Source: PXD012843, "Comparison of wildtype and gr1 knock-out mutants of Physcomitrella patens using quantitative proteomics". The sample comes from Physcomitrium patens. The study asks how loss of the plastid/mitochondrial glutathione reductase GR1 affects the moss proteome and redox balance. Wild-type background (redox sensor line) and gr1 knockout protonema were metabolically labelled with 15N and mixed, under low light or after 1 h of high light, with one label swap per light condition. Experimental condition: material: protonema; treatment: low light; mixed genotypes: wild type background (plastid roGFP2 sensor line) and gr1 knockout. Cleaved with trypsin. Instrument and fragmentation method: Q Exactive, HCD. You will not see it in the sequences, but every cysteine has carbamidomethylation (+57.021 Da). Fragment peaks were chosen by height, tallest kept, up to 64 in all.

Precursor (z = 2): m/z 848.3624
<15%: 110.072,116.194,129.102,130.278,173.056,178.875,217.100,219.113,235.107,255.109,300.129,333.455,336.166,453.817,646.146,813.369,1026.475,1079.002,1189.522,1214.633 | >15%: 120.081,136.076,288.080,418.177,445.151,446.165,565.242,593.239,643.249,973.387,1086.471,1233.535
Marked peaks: 445.15 y3+, 643.25 y5+, 973.39 y8+, 1086.47 y9+, 1233.54 y10+, 300.13 b4+, 446.17 b5-NH3+, 593.24 b6-NH3+, 336.17 internal-PTH, 110.07 imm H, 120.08 imm F, 136.08 imm Y
Sequences that fit:
1) AGGNYFICGIPTHCE, very strong
Molecular formula: C73H106N20O23S2
Calculated mass: 1694.7181 Da
Explained intensity: 55%
Bonds covered: 6 of 14
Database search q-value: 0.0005
Protein: Phytocyanin domain-containing protein (LOC112281611, A0A2K1KMZ0)
Residues: 104-118
Protein's organism: Physcomitrium patens
Observed mass: 1694.710 Da